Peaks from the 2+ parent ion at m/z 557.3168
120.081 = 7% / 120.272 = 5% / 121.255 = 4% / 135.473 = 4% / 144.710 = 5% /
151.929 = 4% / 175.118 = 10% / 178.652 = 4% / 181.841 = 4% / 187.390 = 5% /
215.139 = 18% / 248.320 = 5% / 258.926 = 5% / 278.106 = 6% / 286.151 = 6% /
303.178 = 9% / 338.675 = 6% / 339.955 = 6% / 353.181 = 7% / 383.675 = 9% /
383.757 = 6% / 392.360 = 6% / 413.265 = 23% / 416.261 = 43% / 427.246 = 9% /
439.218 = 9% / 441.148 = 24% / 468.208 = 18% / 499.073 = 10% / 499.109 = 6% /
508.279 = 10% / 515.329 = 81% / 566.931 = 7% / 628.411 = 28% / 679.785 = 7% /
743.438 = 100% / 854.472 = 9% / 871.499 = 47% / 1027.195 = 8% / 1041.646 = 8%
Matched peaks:
y1: 175.118
y2: 303.178
y3: 416.261
y4: 515.329
y5: 628.411
y6: 743.438
y7: 871.499
y2-NH3: 286.151
y7-NH3: 854.472
y7-H2O(2+): 427.246
b3-H2O: 353.181
b4-H2O: 468.208
a2: 215.139
Peptide call: ELQDIVLQR (99%)
PTMs: none | Formula: C48H84N14O16 | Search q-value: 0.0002 | Stretches of unproven order: E1-L2

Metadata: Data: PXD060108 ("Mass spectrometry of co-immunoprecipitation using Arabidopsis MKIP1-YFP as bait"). Sample source (organism): Arabidopsis thaliana. Co-immunoprecipitation with anti-YFP beads coupled to shotgun proteomics was used to identify proteins bound to the plastid protein MKIP1 in Arabidopsis lines expressing MKIP1-YFP, with untransformed wild-type (Col-0) plants as controls. Three independent experiments with multiple replicate plants were analysed separately. The digesting enzyme was trypsin. Tandem mass spectra were obtained on Q Exactive. Where isotope peaks gave a fragment's charge, it was converted to its singly charged m/z.